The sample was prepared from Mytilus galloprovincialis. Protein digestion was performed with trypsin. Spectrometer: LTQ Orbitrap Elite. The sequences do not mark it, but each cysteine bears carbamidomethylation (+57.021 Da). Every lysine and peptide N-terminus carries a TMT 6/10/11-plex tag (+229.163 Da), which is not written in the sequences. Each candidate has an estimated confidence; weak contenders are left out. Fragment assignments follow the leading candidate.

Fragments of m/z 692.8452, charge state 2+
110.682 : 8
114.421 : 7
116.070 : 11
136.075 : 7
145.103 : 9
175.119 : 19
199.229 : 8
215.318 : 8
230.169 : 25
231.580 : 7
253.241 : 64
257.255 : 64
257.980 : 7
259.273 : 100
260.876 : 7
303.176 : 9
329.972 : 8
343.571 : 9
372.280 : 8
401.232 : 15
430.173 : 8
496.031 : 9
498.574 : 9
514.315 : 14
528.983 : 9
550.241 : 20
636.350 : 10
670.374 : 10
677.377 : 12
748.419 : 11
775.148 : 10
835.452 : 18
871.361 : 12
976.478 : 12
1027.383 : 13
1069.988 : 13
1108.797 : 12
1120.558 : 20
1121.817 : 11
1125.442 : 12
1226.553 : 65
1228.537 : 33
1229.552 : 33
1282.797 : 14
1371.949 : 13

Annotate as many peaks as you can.
175.119 is y1 +R | 303.176 is y2 +Q | 550.241 is y4 +SC | 871.361 is y7 +YAS | 401.232 is b2 +GN | 514.315 is b3 +I | 677.377 is b4 +Y | 748.419 is b5 +A | 835.452 is b6 +S | 136.075 is Y immonium | 230.169 is tag ion

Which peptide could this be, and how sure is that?
GNIYASSCQR (prob. 99%)

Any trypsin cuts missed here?
No.